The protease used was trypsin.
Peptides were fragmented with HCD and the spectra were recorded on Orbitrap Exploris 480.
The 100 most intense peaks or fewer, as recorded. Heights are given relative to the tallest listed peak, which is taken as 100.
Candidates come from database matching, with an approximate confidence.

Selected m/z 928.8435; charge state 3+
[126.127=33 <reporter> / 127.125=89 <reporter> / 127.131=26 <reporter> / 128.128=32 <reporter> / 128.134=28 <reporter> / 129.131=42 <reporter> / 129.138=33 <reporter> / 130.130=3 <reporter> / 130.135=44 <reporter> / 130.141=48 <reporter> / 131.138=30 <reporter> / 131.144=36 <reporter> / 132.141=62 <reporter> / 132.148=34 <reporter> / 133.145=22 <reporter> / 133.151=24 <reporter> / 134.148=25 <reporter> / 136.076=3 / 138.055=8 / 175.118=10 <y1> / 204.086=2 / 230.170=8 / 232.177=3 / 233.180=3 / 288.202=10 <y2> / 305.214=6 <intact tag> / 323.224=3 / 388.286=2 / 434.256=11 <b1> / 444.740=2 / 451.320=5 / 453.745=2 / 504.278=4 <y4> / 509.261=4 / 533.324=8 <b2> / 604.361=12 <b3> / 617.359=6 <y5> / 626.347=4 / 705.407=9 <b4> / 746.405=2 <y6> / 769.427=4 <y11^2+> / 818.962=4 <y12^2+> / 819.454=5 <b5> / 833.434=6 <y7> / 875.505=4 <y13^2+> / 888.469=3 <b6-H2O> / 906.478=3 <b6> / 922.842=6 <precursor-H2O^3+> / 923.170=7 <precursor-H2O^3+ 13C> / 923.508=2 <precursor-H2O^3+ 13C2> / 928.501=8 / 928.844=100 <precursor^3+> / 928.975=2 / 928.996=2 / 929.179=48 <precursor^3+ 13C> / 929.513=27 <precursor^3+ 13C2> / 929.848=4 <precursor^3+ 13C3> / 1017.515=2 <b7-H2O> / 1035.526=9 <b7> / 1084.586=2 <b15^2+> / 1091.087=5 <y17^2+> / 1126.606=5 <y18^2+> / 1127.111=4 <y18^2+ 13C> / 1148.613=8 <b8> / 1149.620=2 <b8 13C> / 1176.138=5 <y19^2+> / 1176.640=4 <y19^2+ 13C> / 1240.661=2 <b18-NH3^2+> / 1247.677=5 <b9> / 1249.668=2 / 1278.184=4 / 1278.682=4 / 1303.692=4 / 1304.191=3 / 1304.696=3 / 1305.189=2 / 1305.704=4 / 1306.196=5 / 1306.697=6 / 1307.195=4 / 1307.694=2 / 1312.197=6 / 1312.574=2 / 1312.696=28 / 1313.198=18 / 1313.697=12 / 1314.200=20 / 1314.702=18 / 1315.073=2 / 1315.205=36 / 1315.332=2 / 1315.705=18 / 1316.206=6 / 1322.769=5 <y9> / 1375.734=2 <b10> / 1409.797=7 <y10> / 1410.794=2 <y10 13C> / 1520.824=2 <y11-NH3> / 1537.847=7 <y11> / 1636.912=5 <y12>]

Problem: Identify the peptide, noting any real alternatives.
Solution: [TMTpro]-EVATNSELVQSGK[TMTpro]SEISELR
Probability: 99%
Alternative assignments: none

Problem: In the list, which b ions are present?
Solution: b1, b2, b3, b4, b5, b6, b7, b8, b9, b10 and b15.